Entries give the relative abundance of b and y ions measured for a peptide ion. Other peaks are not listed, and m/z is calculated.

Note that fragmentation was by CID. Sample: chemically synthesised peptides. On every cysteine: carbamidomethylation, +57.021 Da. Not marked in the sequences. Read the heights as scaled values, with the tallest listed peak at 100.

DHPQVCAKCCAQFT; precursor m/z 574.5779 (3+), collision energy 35
253.09 9 b2
267.13 11 y2
289.14 1 b5(2+)
350.15 1 b3
369.16 1 b6(2+)
395.19 2 y3
404.67 1 b7(2+)
457.70 1 y7(2+)
466.23 2 y4
468.72 2 b8(2+)
478.20 1 b4
493.22 1 y8(2+)
548.74 5 b9(2+)
577.27 1 b5
622.76 1 y10(2+)
626.26 1 y5
628.75 3 b10(2+)
664.27 11 b11(2+)
728.30 100 b12(2+)
735.32 1 y12(2+)
737.30 2 b6
786.29 1 y6
801.83 63 b13(2+)
803.85 2 y13(2+)
808.34 3 b7
914.39 1 y7
936.44 1 b8
985.42 1 y8

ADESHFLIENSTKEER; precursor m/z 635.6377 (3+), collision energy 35
187.07 4 b2
217.11 4 y3(2+)
281.15 1 y4(2+)
304.16 57 y2
316.11 3 b3
344.14 1 b6(2+)
375.19 10 y6(2+)
403.15 3 b4
432.21 47 y7(2+)
433.20 22 y3
457.22 4 b8(2+)
496.74 12 y8(2+)
540.20 17 b5
553.28 41 y9(2+)
561.30 39 y4
578.77 11 b10(2+)
609.82 65 y10(2+)
622.28 6 b11(2+)
662.35 19 y5
683.35 100 y11(2+)
687.27 23 b6
736.85 5 b13(2+)
749.38 15 y6
751.88 70 y12(2+)
795.40 52 y13(2+)
800.36 36 b7
801.38 70 b14(2+)
859.92 48 y14(2+)
863.42 20 y7
865.90 18 b15(2+)
913.44 30 b8
917.43 7 y15(2+)
992.46 15 y8
1042.48 27 b9
1105.55 7 y9
1156.53 5 b10
1218.63 4 y10
1243.56 2 b11
1344.61 3 b12
1365.70 2 y11

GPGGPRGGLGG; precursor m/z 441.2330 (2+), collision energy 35
133.06 16 y2
155.08 18 b2
212.10 16 b3
246.14 7 y3
261.64 1 b6(2+)
269.12 43 b4
290.15 3 b7(2+)
303.17 2 y4
307.17 3 y7(2+)
318.66 2 b8(2+)
335.69 5 y8(2+)
360.19 7 y5
364.20 24 y9(2+)
366.18 83 b5
375.21 80 b9(2+)
403.72 76 b10(2+)
412.72 54 y10(2+)
516.29 3 y6
522.28 18 b6
579.30 11 b7
613.34 90 y7
636.32 18 b8
670.36 34 y8
727.38 100 y9
749.41 74 b9
806.43 2 b10
824.44 1 y10

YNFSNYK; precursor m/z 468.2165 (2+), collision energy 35
147.11 2 y1
278.11 40 b2
310.18 4 y2
329.66 1 y5(2+)
386.68 1 y6(2+)
424.22 4 y3
425.18 9 b3
511.25 23 y4
512.21 5 b4
626.26 1 b5
658.32 100 y5
772.36 15 y6
789.32 1 b6

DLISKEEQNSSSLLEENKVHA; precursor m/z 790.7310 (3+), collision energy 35
227.11 6 y2
229.12 4 b2
279.17 1 b5(2+)
326.18 5 y3
342.20 9 b3
349.19 1 y6(2+)
408.21 3 b7(2+)
429.23 5 b4
454.28 8 y4
470.25 13 y8(2+)
472.24 3 b8(2+)
529.26 4 b9(2+)
557.33 8 b5
568.32 16 y5
570.31 11 y10(2+)
572.78 16 b10(2+)
613.82 11 y11(2+)
616.29 6 b11(2+)
657.34 16 y12(2+)
659.81 7 b12(2+)
686.37 11 b6
697.36 30 y6
714.36 48 y13(2+)
716.35 16 b13(2+)
778.39 6 y14(2+)
815.41 11 b7
826.41 48 y7
837.42 6 b15(2+)
842.91 15 y15(2+)
901.94 24 b16(2+)
907.43 61 y16(2+)
939.49 47 y8
943.47 15 b8
958.96 9 b17(2+)
971.48 32 y17(2+)
1015.00 98 y18(2+)
1023.01 8 b18(2+)
1052.57 10 y9
1057.52 7 b9
1071.54 32 y19(2+)
1072.54 100 b19(2+)
1139.61 8 y10
1144.55 5 b10
1226.64 4 y11
1231.58 4 b11
1313.67 2 y12
1318.61 6 b12
1427.71 1 y13
1431.70 6 b13
1544.78 2 b14
1673.82 1 b15
1802.87 2 b16
1916.91 1 b17

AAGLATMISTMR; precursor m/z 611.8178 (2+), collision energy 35
175.12 2 y1
200.10 7 b3
306.16 11 y2
313.19 24 b4
384.22 32 b5
407.21 40 y3
420.21 2 y7(2+)
455.73 5 y8(2+)
485.27 15 b6
494.24 82 y4
512.27 4 y9(2+)
540.78 17 y10(2+)
576.30 8 y11(2+)
607.32 38 y5
616.31 3 b7
729.40 50 b8
738.36 48 y6
816.43 21 b9
839.41 99 y7
910.45 100 y8
917.48 6 b10
1023.53 4 y9
1048.52 4 b11
1080.55 8 y10
1151.59 1 y11

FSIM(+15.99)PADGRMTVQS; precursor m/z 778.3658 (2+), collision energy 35
234.11 4 y2
235.11 2 b2
333.18 1 y3
348.19 7 b3
434.22 6 y4
447.21 2 y8(2+)
495.23 11 b4
496.24 2 b9(2+)
531.26 4 y10(2+)
565.27 2 y5
592.28 5 b5
604.77 15 y11(2+)
612.28 3 b11(2+)
661.32 19 y12(2+)
661.82 19 b12(2+)
663.32 4 b6
721.37 5 y6
725.84 100 b13(2+)
778.34 1 b7
778.39 1 y7
835.37 1 b8
893.41 8 y8
964.45 2 y9
991.47 2 b9
1061.50 49 y10
1122.51 10 b10
1208.54 6 y11
1223.55 3 b11
1321.62 28 y12
1322.62 21 b12
1450.68 1 b13

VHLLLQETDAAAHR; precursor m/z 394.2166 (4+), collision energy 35
119.07 1 b2(2+)
128.41 1 y3(3+)
152.09 1 y4(3+)
156.59 1 y2(2+)
175.12 1 y1
175.77 1 y5(3+)
192.11 1 y3(2+)
214.11 2 y6(3+)
227.63 4 y4(2+)
232.15 1 b4(2+)
237.13 2 b2
247.79 3 y7(3+)
263.15 7 y5(2+)
288.70 25 b5(2+)
290.81 6 y8(3+)
312.18 2 y2
320.66 11 y6(2+)
333.49 25 y9(3+)
350.22 4 b3
352.73 63 b6(2+)
371.19 63 y7(2+)
371.19 63 y10(3+)
383.21 7 y3
408.88 7 y11(3+)
417.25 32 b7(2+)
435.71 100 y8(2+)
446.58 1 y12(3+)
454.25 1 y4
463.30 38 b4
467.77 6 b8(2+)
499.74 50 y9(2+)
525.28 7 b9(2+)
525.29 7 y5
556.28 1 y10(2+)
560.80 1 b10(2+)
576.39 42 b5
596.32 1 b11(2+)
631.84 1 b12(2+)
640.32 1 y6
669.36 1 y12(2+)
700.37 1 b13(2+)
704.45 4 b6
741.36 1 y7
833.49 1 b7

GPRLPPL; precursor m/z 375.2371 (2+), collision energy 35
132.10 1 y1
155.08 1 b2
229.15 18 y2
261.16 21 b5(2+)
298.20 1 y5(2+)
309.69 100 b6(2+)
311.18 4 b3
326.21 22 y3
346.73 1 y6(2+)
424.27 23 b4
439.29 2 y4
521.32 22 b5
595.39 1 y5
618.37 1 b6
692.45 1 y6

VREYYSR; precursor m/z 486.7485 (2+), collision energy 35
175.12 31 y1
256.18 16 b2
262.15 12 y2
356.18 3 b5(2+)
359.16 2 y5(2+)
385.22 21 b3
399.69 3 b6(2+)
425.21 25 y3
437.21 15 y6(2+)
548.28 19 b4
588.28 54 y4
711.35 51 b5
717.32 100 y5
798.38 55 b6
873.42 1 y6